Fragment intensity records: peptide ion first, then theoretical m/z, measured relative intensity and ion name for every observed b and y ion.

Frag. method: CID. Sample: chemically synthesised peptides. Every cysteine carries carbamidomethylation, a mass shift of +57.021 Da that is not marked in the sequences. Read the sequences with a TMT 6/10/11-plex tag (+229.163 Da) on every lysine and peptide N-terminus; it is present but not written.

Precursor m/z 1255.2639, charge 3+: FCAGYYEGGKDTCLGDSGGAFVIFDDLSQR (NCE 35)
377.239:0.020(b1) 390.210:0.010(y3) 503.294:0.190(y4) 537.269:0.040(b2) 608.306:0.040(b3) 618.321:0.220(y5)
620.322:0.010(y10^2) 665.328:0.050(b4) 733.348:0.040(y6) 796.403:0.030(b10^2) 828.391:0.080(b5) 853.916:0.490(b11^2)
880.416:0.140(y7) 904.440:0.060(b12^2) 978.960:0.020(y18^2) 984.455:0.110(b13^2) 991.455:0.100(b6) 993.500:0.140(y8)
1029.484:0.020(y19^2) 1040.997:0.100(b14^2) 1069.508:0.080(b15^2) 1086.997:0.010(y20^2) 1092.568:0.120(y9) 1120.497:0.200(b7)
1127.021:1.000(b16^2) 1170.537:0.090(b17^2) 1177.519:0.070(b8) 1199.048:0.090(b18^2) 1227.559:0.260(b19^2) 1234.540:0.280(b9)
1239.637:0.110(y10) 1263.078:0.120(b20^2) 1265.626:0.020(y21^2) 1294.137:0.060(y22^2) 1310.674:0.050(y11) 1322.647:0.340(y23^2)
1336.612:0.280(b21^2) 1367.695:0.070(y12) 1386.146:0.410(b22^2) 1387.169:0.100(y24^2) 1424.717:0.080(y13) 1442.688:0.350(b23^2)
1468.700:0.080(y25^2) 1511.749:0.780(y14) 1516.222:0.070(b24^2) 1550.232:0.060(y26^2) 1573.736:0.640(b25^2) 1578.743:0.050(y27^2)
1591.798:0.020(b10) 1614.261:0.060(y28^2) 1626.776:0.060(y15) 1631.249:0.550(b26^2) 1683.797:0.120(y16) 1687.791:0.040(b27^2)
1694.277:0.150(y29^2) 1706.825:0.060(b11) 1795.336:0.140(b29^2) 1796.881:0.080(y17) 1807.873:0.010(b12) 1956.912:0.020(y18)
1967.903:0.020(b13)

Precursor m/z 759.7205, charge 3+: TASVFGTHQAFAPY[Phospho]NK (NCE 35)
331.218:0.010(b1) 367.178:0.010(y3^2) 376.276:0.230(y1) 402.255:0.040(b2) 415.704:0.130(y4^2) 451.223:0.020(y5^2)
489.287:0.050(b3) 490.319:0.040(y2) 515.780:0.090(b8^2) 524.757:0.090(y6^2) 560.276:0.010(y7^2) 579.809:0.410(b9^2)
588.355:0.030(b4) 615.327:0.410(b10^2) 624.305:0.030(y8^2) 688.862:0.990(b11^2) 692.834:0.050(y9^2) 724.380:1.000(b12^2)
733.348:0.190(y3) 735.424:0.080(b5) 743.358:0.080(y10^2) 771.869:0.020(y11^2) 772.907:0.010(b13^2) 792.445:0.040(b6)
830.401:0.950(y4) 845.403:0.030(y12^2) 893.493:0.070(b7) 894.937:0.040(y13^2) 901.438:0.400(y5) 951.443:0.040(b15^2)
973.972:0.040(y15^2) 1030.552:0.050(b8) 1048.507:0.140(y6) 1119.544:0.100(y7) 1158.610:0.020(b9) 1247.602:0.020(y8)
1447.753:0.050(b12)

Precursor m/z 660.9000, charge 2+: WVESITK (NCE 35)
376.276:0.290(y1) 416.250:0.670(b1) 477.323:0.560(y2) 515.318:0.510(b2) 590.407:0.280(y3) 644.361:0.630(b3)
677.440:0.770(y4) 731.393:0.310(b4) 806.482:0.800(y5) 844.477:0.270(b5) 905.551:1.000(y6) 945.524:0.190(b6)

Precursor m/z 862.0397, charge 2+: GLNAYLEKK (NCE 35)
287.192:0.056(b1) 376.276:0.139(y1) 400.276:0.083(b2) 514.319:0.194(b3) 569.865:0.028(y5^2) 585.356:0.194(b4)
605.384:0.028(y6^2) 662.405:0.056(y7^2) 674.405:0.111(b8^2) 718.948:0.056(y8^2) 733.534:0.389(y2) 748.419:1.000(b5)
975.660:0.222(y4) 990.546:0.250(b7) 1138.724:0.194(y5) 1209.761:0.111(y6) 1323.804:0.111(y7) 1347.804:0.083(b8)

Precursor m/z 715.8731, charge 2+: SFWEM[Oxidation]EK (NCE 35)
317.202:0.450(b1) 376.276:0.670(y1) 464.271:0.650(b2) 505.318:0.310(y2) 650.350:0.410(b3) 652.354:0.530(y3)
779.393:1.000(b4) 781.396:0.360(y4) 926.428:0.150(b5) 967.476:0.600(y5) 1055.471:0.480(b6) 1114.544:0.290(y6)

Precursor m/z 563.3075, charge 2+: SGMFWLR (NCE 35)
175.119:0.240(y1) 288.203:0.040(y2) 317.202:0.080(b1) 374.224:0.060(b2) 376.699:0.020(y5^2) 474.282:0.060(y3)
505.264:0.280(b3) 621.351:0.100(y4) 652.333:0.890(b4) 752.391:0.050(y5) 809.413:0.210(y6) 838.412:1.000(b5)
951.496:0.540(b6)

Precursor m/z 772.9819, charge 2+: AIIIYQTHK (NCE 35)
301.207:0.380(b1) 371.724:0.020(y4^2) 376.276:0.860(y1) 414.291:0.560(b2) 453.256:0.050(y5^2) 509.798:0.030(y6^2)
513.335:0.520(y2) 527.375:0.950(b3) 566.340:0.010(y7^2) 585.348:0.060(b8^2) 614.382:0.430(y3) 622.882:0.090(y8^2)
640.460:0.870(b4) 742.441:0.580(y4) 803.523:0.340(b5) 905.504:1.000(y5) 931.581:0.400(b6) 1018.588:0.640(y6)
1032.629:0.270(b7) 1131.672:0.490(y7) 1169.688:0.220(b8) 1244.756:0.290(y8)

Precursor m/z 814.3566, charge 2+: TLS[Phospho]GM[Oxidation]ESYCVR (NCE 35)
274.187:0.040(y2) 331.218:0.120(b1) 434.218:0.090(y3) 444.302:0.210(b2) 509.210:0.030(y8^2) 592.709:0.010(y9^2)
597.281:0.130(y4) 611.300:0.040(b3) 668.322:0.110(b4) 684.313:0.500(y5) 944.400:0.190(b6) 960.391:0.050(y7)
1017.413:1.000(y8) 1031.432:0.060(b7) 1184.411:0.120(y9) 1194.495:0.020(b8) 1297.495:0.030(y10) 1354.526:0.070(b9)
1453.594:0.140(b10)

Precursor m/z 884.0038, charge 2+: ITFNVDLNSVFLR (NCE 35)
343.254:0.210(b1) 435.271:0.040(y3) 444.302:0.110(b2) 534.340:0.020(y4) 591.370:0.070(b3) 621.372:0.040(y5)
705.413:0.200(b4) 735.415:0.090(y6) 804.482:0.180(b5) 848.499:1.000(y7) 919.509:0.800(b6) 963.526:0.170(y8)
1032.593:0.110(b7) 1062.594:0.090(y9) 1146.636:0.050(b8) 1176.637:0.170(y10) 1233.668:0.050(b9) 1323.706:0.160(y11)
1332.736:0.050(b10) 1424.753:0.460(y12) 1479.804:0.060(b11) 1592.889:0.080(b12)

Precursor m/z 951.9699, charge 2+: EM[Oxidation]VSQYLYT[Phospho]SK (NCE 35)
359.213:0.020(b1) 376.276:0.050(y1) 463.308:0.150(y2) 506.248:0.020(b2) 605.317:0.020(b3) 692.349:0.020(b4)
807.385:0.020(y4) 820.407:0.030(b5) 920.469:1.000(y5) 983.471:0.030(b6) 1083.532:0.020(y6) 1096.555:0.040(b7)
1259.618:0.020(b8) 1298.623:0.020(y8)

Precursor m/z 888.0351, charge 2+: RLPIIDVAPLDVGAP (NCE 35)
386.271:0.010(b1) 499.355:0.010(b2) 518.839:0.020(b7^2) 554.358:0.050(b8^2) 602.884:0.020(b9^2) 659.426:0.030(b10^2)
668.361:0.040(y7) 709.492:0.020(b4) 716.940:0.790(b11^2) 739.398:0.020(y8) 766.474:0.200(b12^2) 794.985:0.540(b13^2)
822.576:0.040(b5) 830.503:1.000(b14^2) 838.467:0.020(y9) 937.603:0.170(b6) 1036.672:0.060(b7) 1107.709:0.190(b8)
1317.846:0.020(b10) 1432.873:0.020(b11) 1531.941:0.010(b12) 1660.000:0.010(b14)

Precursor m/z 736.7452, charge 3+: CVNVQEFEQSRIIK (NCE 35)
376.276:0.575(y1) 379.776:0.025(y4^2) 390.201:0.300(b1) 423.292:0.050(y5^2) 487.321:0.525(y6^2) 489.360:0.600(y2)
551.843:0.050(y7^2) 602.444:0.450(y3) 603.312:0.525(b3) 625.377:1.000(y8^2) 689.898:0.200(y9^2) 702.381:0.375(b4)
753.927:0.125(y10^2) 758.545:0.025(y4) 803.896:0.575(b11^2) 830.439:0.300(b5) 845.577:0.075(y5) 860.438:0.700(b12^2)
910.017:0.800(y13^2) 916.980:0.375(b13^2) 959.482:0.600(b6) 973.636:0.075(y6) 1102.678:0.050(y7) 1106.550:0.150(b7)
1235.593:0.250(b8) 1249.747:0.050(y8) 1363.651:0.050(b9) 1378.789:0.025(y9) 1506.848:0.025(y10)

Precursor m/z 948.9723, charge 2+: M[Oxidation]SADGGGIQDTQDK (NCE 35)
376.276:0.330(y1) 377.206:0.070(b1) 464.238:0.020(b2) 491.303:0.040(y2) 535.275:0.010(b3) 619.361:0.070(y3)
650.302:0.400(b4) 707.323:0.040(b5) 720.409:0.460(y4) 764.345:0.070(b6) 821.366:0.030(b7) 835.436:0.050(y5)
934.450:0.080(b8) 963.494:0.040(y6) 1062.509:0.020(b9) 1133.600:0.060(y8) 1177.536:0.160(b10) 1190.621:0.030(y9)
1247.643:1.000(y10) 1278.583:0.020(b11) 1362.670:0.060(y11) 1406.642:0.020(b12) 1433.707:0.020(y12) 1520.739:0.060(y13)
1521.669:0.180(b13)